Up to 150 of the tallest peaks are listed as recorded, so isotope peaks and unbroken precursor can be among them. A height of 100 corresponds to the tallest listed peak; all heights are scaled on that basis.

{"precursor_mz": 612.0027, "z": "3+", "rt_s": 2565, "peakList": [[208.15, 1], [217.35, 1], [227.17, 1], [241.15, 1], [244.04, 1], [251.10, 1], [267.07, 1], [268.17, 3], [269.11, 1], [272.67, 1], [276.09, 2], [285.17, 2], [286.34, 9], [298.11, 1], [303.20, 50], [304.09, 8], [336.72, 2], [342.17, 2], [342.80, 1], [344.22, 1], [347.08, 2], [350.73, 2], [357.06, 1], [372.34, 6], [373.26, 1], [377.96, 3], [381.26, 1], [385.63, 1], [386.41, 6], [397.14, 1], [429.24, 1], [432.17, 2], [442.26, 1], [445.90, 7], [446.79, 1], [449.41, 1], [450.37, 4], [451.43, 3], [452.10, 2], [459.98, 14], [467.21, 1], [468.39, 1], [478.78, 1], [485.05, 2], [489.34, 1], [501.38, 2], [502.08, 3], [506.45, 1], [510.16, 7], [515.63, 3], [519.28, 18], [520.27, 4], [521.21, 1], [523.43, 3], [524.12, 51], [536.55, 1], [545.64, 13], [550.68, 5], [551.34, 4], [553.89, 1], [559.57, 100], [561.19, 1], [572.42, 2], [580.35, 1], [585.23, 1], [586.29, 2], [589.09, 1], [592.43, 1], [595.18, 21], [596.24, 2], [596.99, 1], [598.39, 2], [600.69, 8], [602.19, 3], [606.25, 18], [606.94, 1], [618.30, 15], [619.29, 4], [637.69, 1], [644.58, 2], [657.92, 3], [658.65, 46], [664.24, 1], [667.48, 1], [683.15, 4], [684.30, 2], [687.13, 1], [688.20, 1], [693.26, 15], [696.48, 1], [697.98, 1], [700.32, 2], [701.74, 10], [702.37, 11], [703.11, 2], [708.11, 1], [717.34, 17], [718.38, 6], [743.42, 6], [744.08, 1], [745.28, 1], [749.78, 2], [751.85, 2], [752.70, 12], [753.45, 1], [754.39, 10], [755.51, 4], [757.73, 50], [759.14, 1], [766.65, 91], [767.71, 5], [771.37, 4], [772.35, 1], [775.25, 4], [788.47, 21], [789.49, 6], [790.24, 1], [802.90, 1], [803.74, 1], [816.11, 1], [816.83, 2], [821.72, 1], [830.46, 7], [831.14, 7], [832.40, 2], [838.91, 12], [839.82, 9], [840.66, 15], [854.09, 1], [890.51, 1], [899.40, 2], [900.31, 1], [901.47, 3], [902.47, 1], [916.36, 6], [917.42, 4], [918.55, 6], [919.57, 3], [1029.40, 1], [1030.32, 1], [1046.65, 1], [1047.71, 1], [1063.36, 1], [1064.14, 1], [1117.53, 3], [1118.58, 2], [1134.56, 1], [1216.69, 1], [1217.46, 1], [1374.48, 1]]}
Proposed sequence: [TMT6plex]-RWQAFQAVVSEQR
Match confidence: confident, 99%
Molecular formula: C79[13C]4H129N24[15N]O22
Theoretical neutral mass: 1832.9849 Da
Cleavages seen: 8 of 12
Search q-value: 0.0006
Protein: Spectrin beta chain, erythrocytic (Sptb, P15508)
Protein positions: 927-939
Species: Mus musculus
Observed mass: 1832.986 Da
Residues the ladder does not order: R1-F5
Peak identities: y2-H2O = 285.17, y2 = 303.20, y3 = 432.17, b5++ = 459.98, y4 = 519.28, y4 iso1 = 520.27, b6++ = 524.12, b7++ = 559.57, prec-H2O+++ = 606.25, y5 = 618.30, y5 iso1 = 619.29, b9++ = 658.65, b10-H2O++ or b10-NH3++ = 693.26, b10++ = 702.37, y6 = 717.34, y6 iso1 = 718.38, b4-NH3 = 754.39, b4-NH3 iso1 = 755.51, b11-H2O++ = 757.73, b11++ = 766.65, y7 = 788.47, y7 iso1 = 789.49, b12++ = 830.46, b5-NH3 = 901.47, b5-NH3 iso1 = 902.47, y8 = 916.36, y8 iso1 = 917.42, b5 = 918.55, b5 iso1 = 919.57, b7 = 1117.53, b7 iso1 = 1118.58

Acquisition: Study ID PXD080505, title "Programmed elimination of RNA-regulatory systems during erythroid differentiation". The study covers Homo sapiens and Mus musculus. The sample: material: sorted blood reticulocytes; method: TMT multiplexed, SPS-MS3 with FAIMS; fraction: BPRP fraction 12. Proteins were digested with trypsin. Precursors were fragmented using CID. Low-resolution MS/MS; allow 0.5 m/z on fragment masses.